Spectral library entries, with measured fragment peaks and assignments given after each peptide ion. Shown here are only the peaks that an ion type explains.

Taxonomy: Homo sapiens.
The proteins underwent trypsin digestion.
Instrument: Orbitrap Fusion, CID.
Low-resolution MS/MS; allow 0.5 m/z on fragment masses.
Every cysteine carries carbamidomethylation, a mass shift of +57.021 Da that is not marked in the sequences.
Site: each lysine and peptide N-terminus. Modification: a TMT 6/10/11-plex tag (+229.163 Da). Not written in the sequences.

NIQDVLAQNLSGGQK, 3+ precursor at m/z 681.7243
<pre>
  (376.21 25) y1
  (377.31 7) y1 M+1
  (456.75 15) b6++
  (492.27 11) b7++
  (504.28 12) y2
  (530.76 6) y8++
  (561.29 22) y3
  (613.37 16) b9++
  (618.33 24) y4
  (619.38 6) y4 M+1
  (669.73 100) b10++
  (672.74 26) y11++
  (675.95 27) precursor-H2O+++
  (704.48 11) b11-H2O++
  (705.30 44) y5
  (706.37 9) y5 M+1
  (713.47 44) b11++
  (732.93 7) b12-H2O++
  (770.38 12) b13++
  (799.40 13) b5
  (818.38 7) y6
  (834.54 17) b14++
  (912.42 11) b6
  (983.49 8) b7
  (1111.52 7) b8
  (1207.59 9) b9-H2O
</pre>
Conf.: 99%

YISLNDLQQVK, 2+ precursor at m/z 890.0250
<pre>
  (365.29 7) a1
  (376.24 35) y1
  (393.21 31) b1
  (475.32 17) y2
  (506.28 34) b2
  (593.27 21) b3
  (603.35 19) y3
  (688.39 9) b4-H2O
  (706.42 14) b4
  (731.45 16) y4
  (820.40 15) b5
  (821.36 6) b5 M+1
  (844.53 84) y5
  (881.28 55) precursor-H2O++
  (935.49 100) b6
  (936.45 10) b6 M+1
  (959.57 15) y6
  (1048.62 21) b7
  (1073.53 27) y7
  (1176.57 23) b8
  (1186.69 18) y8
  (1273.70 57) y9
  (1274.75 11) y9 M+1
  (1304.65 33) b9
  (1386.81 50) y10
  (1387.75 7) y10 M+1
  (1403.75 55) b10
</pre>
Conf.: 99%